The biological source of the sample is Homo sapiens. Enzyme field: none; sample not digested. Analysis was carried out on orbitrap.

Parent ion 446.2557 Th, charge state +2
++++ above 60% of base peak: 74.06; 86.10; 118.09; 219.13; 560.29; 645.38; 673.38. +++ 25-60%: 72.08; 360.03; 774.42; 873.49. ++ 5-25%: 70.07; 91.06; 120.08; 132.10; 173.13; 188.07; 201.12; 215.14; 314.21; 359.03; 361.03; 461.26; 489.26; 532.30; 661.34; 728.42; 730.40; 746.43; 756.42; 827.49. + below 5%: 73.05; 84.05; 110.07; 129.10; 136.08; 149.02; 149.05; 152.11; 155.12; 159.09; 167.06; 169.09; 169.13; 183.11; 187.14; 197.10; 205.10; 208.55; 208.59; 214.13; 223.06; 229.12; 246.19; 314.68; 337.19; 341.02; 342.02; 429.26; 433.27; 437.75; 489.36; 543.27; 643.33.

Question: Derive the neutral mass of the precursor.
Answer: With 1.00728 as the proton mass, (m/z − 1.00728) × 2 = 890.497 Da.

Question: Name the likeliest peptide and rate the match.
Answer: GRFGAALTV (confidence 99%)

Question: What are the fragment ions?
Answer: 72.08 [V immonium] | 74.06 [T immonium] | 86.10 [L/I immonium] | 118.09 [y1] | 120.08 [F immonium] | 187.14 [int. LT-CO] | 197.10 [b2-NH3] | 201.12 [y2-H2O] | 205.10 [int. FG] | 214.13 [b2] | 215.14 [int. LT] | 219.13 [y2] | 314.21 [y3-H2O] | 337.19 [b7²⁺] | 461.26 [a5] | 489.26 [b5] | 532.30 [a6] | 543.27 [b6-NH3] | 560.29 [b6] | 645.38 [a7] | 673.38 [b7] | 746.43 [a8] | 756.42 [b8-H2O] | 774.42 [b8]

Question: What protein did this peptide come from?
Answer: Integrin alpha-D (ITGAD, Q13349), residues 518 to 526; it is shared, with other genes numbering 2.